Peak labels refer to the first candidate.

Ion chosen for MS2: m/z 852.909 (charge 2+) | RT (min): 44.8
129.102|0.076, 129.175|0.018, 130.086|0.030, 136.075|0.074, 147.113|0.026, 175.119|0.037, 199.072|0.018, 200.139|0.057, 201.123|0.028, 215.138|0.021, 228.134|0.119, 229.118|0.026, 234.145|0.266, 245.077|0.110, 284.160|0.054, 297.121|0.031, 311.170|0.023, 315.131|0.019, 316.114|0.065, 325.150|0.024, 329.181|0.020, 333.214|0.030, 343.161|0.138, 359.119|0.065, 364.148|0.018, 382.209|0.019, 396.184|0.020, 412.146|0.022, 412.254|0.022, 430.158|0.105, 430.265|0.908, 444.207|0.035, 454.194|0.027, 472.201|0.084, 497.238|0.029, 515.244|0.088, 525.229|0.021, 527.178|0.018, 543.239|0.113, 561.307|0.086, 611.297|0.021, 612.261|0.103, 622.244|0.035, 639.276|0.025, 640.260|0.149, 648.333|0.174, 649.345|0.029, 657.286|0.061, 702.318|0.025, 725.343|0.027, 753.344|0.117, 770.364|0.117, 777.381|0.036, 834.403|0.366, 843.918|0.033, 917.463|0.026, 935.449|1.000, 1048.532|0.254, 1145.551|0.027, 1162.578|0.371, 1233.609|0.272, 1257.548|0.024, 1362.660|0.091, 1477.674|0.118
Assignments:
147.11 y1
234.15 y2
333.21 y3
430.27 y4
561.31 y5
648.33 y6
777.38 y7
834.40 y8
935.45 y9
1048.53 y10
1162.58 y11
1233.61 y12
1362.66 y13
1477.67 y14
228.13 b3
343.16 b4
472.20 b5
543.24 b6
657.29 b7
770.36 b8
129.10 y1-H2O
130.09 y1-NH3
412.25 y4-H2O
1145.55 y11-NH3
325.15 b4-H2O
454.19 b5-H2O
525.23 b6-H2O
639.28 b7-H2O
640.26 b7-NH3
753.34 b8-NH3
1257.55 b13-H2O
200.14 a3
444.21 a5
515.24 a6
201.12 internal-ID-CO
215.14 internal-IT
229.12 internal-ID
245.08 internal-DE
284.16 internal-PVS
297.12 internal-EAN-H2O
311.17 internal-NIT-H2O
315.13 internal-EAN
316.11 internal-DEA
329.18 internal-NIT
430.16 internal-DEAN
ID: GGIDEANITGESMPVSK, probability 99%
Modified residues: none; Matched intensity: 90%; Bond coverage: 14 of 16; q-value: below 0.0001; Order taken from the database: G1-I3

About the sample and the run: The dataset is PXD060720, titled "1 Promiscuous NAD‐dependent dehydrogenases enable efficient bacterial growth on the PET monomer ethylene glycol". The sample was taken from Paracoccus denitrificans SD1. Experimental condition: material: cells. Enzyme used for proteolysis: trypsin. The fragmentation method was HCD, and the measurements were made on Orbitrap Exploris 480.